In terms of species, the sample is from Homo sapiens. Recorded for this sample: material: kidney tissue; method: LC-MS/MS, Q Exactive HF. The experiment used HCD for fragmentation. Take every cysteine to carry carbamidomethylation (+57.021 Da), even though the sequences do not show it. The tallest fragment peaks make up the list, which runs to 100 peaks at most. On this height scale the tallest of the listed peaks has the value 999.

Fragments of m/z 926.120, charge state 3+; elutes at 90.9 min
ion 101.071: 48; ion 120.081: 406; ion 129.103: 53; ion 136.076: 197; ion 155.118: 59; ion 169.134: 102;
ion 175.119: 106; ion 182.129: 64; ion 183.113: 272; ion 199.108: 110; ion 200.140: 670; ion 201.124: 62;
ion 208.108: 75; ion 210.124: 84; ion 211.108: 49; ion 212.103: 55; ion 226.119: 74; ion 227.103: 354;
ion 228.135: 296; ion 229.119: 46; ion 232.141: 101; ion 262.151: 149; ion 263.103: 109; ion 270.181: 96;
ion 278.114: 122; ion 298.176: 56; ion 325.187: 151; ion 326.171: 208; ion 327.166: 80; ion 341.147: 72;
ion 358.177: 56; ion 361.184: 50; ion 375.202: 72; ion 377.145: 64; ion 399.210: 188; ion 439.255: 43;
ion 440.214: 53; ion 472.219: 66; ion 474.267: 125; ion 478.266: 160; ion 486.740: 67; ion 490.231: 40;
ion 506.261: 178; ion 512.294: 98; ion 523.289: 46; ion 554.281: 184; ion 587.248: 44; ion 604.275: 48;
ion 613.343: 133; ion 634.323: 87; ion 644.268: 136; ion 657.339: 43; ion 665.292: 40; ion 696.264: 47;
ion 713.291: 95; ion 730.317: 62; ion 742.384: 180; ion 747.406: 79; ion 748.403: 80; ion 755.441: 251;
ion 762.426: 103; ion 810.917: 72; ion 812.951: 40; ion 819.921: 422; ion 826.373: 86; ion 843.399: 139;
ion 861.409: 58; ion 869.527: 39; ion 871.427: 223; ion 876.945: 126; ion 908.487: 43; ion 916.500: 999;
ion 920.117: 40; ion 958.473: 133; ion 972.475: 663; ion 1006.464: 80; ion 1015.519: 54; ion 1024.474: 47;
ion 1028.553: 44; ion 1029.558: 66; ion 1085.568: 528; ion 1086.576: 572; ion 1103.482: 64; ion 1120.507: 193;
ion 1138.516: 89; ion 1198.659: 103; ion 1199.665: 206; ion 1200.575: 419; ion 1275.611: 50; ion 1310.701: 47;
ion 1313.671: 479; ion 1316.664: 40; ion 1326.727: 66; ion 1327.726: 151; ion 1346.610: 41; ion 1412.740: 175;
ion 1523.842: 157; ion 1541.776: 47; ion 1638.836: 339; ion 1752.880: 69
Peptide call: QVFDNGSIYNPEVLDITEETLHSR
How sure: 99%
Other possibilities: nothing close
Modified residues: none
Molecular formula: C121H186N32O43
Theoretical neutral mass: 2775.3352 Da
Explained intensity: 66%
Bond coverage: 19 of 23
Taxon: Homo sapiens
Observed mass: 2775.338 Da
Residues whose order the peaks leave open: Q1-V2, G6-I8, L14-D15
Peaks accounted for:
| m/z | ion |
|---|---|
| 175.119 | y(1) |
| 262.151 | y(2) |
| 399.210 | y(3) |
| 512.294 | y(4) |
| 613.343 | y(5) |
| 742.384 | y(6) |
| 871.427 | y(7) |
| 972.475 | y(8) |
| 486.740 | y(8)(2+) |
| 1085.568 | y(9) |
| 1313.671 | y(11) |
| 657.339 | y(11)(2+) |
| 1412.740 | y(12) |
| 1541.776 | y(13) |
| 1638.836 | y(14) |
| 819.921 | y(14)(2+) |
| 1752.880 | y(15) |
| 876.945 | y(15)(2+) |
| 958.473 | y(16)(2+) |
| 228.135 | b(2) |
| 375.202 | b(3) |
| 490.231 | b(4) |
| 604.275 | b(5) |
| 861.409 | b(8) |
| 1024.474 | b(9) |
| 1138.516 | b(10) |
| 810.917 | y(14)-H2O(2+) |
| 210.124 | b(2)-H2O |
| 211.108 | b(2)-NH3 |
| 358.177 | b(3)-NH3 |
| 472.219 | b(4)-H2O |
| 587.248 | b(5)-NH3 |
| 644.268 | b(6)-NH3 |
| 730.317 | b(7)-H2O |
| 843.399 | b(8)-H2O |
| 1006.464 | b(9)-H2O |
| 1120.507 | b(10)-H2O |
| 1346.610 | b(12)-H2O |
| 101.071 | a(1) |
| 200.140 | a(2) |
| 920.117 | p-H2O(3+) |
| 183.113 | internal-SI-H2O |
| 199.108 | internal-PE-CO |
| 201.124 | internal-SI |
| 212.103 | internal-NP |
| 227.103 | internal-PE |
| 229.119 | internal-EV |
| 263.103 | internal-FD |
| 278.114 | internal-YN |
| 326.171 | internal-PEV |
| 341.147 | internal-NPE |
| 377.145 | internal-FDN |
| 439.255 | internal-PEVL |
| 440.214 | internal-NPEV |
| 554.281 | internal-PEVLD |
| 120.081 | immonium F |
| 136.076 | immonium Y |
| 1086.576 | y(9) M+1 |
Likely interfering peptide: QPTPVQLGCIPAILEGR (2+, m/z 925.00): b(2) 226.119, y(2) 232.141, b(3) 327.166, y(3) 361.184, y(4) 474.267, b(5) 523.289, y(7) 755.441, y(9) 1028.553, y(11) 1198.659, y(12) 1326.727